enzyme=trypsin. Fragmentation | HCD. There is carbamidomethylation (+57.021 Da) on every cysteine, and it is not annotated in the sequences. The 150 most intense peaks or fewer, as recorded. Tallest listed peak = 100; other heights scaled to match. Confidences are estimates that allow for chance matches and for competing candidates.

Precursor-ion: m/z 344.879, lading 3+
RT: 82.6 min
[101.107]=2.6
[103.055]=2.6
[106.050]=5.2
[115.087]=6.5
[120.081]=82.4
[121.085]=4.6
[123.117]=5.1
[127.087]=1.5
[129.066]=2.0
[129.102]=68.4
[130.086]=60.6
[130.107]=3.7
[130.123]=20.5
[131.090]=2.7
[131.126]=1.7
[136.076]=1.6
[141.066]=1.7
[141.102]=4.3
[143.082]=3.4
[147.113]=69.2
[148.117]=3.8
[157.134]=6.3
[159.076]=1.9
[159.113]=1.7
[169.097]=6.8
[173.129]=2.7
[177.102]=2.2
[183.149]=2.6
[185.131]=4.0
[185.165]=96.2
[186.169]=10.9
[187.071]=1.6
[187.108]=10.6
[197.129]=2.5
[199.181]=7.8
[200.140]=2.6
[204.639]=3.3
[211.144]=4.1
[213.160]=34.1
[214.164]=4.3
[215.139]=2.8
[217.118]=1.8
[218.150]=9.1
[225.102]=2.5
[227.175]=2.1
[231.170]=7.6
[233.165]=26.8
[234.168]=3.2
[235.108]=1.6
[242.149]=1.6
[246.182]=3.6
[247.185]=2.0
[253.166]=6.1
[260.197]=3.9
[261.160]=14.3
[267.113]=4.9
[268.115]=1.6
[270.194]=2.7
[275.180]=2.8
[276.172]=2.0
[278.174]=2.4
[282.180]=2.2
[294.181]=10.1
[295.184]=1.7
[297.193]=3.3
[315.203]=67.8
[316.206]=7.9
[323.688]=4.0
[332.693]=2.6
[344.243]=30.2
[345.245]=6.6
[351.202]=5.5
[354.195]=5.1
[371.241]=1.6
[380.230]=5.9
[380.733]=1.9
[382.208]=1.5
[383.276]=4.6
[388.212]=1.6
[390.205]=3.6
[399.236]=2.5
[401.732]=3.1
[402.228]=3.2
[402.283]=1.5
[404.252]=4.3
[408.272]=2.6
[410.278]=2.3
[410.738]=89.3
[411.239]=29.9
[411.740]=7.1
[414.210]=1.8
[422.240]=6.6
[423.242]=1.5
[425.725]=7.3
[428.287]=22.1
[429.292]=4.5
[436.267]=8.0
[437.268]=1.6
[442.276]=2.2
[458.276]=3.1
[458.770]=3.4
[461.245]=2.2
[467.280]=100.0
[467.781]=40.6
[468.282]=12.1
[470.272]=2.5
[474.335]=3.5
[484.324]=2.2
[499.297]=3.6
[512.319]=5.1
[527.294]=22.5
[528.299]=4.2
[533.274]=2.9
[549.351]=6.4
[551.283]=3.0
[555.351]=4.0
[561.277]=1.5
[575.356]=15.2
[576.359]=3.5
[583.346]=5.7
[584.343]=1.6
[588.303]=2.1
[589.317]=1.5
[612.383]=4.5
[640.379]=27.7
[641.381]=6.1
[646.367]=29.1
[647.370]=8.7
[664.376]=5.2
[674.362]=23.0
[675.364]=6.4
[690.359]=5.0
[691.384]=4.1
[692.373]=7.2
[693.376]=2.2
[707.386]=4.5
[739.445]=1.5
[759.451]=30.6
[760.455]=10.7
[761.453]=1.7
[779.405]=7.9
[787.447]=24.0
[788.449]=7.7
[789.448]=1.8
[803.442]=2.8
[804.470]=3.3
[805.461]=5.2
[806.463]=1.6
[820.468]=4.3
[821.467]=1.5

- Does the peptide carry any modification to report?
  Nope.

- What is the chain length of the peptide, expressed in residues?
  Length: 9 residues.

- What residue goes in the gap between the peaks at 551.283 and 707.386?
  Between the peaks lies a gap of 156.103, matching arginine (R), for which the residue mass is 156.101.

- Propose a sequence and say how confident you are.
  VLLREAGFK (prob. 99%)

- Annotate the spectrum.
  101.107,imm K
120.081,imm F
121.085,imm F iso1
129.066,internal AG
129.102,y1-H2O
130.086,y1-NH3
130.107,y1-H2O iso1
131.090,y1-NH3 iso1
147.113,y1
148.117,y1 iso1
185.165,a2
186.169,a2 iso1
199.181,internal LL-CO
213.160,b2
214.164,b2 iso1
227.175,internal LL
233.165,b4-NH3++
270.194,internal LR
276.172,y2-H2O
294.181,y2
295.184,y2 iso1
297.193,b5-H2O++
351.202,y3
354.195,y6++
383.276,internal LLR
399.236,internal LRE
401.732,y7-H2O++
402.228,y7-NH3++
410.738,y7++
411.239,y7++ iso1
411.740,y7++ iso2
414.210,internal REAG
422.240,y4
423.242,y4 iso1
458.276,y8-H2O++
458.770,y8-NH3++
467.280,y8++
467.781,y8++ iso1
468.282,y8++ iso2
470.272,internal LREA
512.319,internal LLRE
533.274,y5-H2O
551.283,y5
690.359,y6-NH3
707.386,y6
739.445,b7
803.442,y7-NH3
820.468,y7
821.467,y7 iso1
Likely also present: LAADDFRVK/3 at m/z 345.53, with y2 246.182, y3 402.283, y4 549.351, y5 664.376, y6 779.405